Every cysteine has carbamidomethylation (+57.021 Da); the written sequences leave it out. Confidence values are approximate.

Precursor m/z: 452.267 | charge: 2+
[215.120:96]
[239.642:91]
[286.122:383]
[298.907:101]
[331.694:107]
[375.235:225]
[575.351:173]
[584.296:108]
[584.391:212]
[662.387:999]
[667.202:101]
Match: LQSLSK[Lactyl]R
Confidence: 0.70
Precursor neutral mass: 902.519 Da
Interpreted peaks:
662.387 → y5+
375.235 → y2+
575.351 → y4+
331.694 → y5++

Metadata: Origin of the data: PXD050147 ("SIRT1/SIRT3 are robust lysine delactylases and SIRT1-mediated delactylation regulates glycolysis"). The sample under study is from Homo sapiens. Experimental condition: strain: HepG2; material: cells; health: hepatoblastoma; genotype: wild type; extract: lysine lactylation peptide enrichment (pan anti-Kla). The sample was digested using trypsin. Peptides were fragmented with HCD and the spectra were recorded on Q Exactive HF.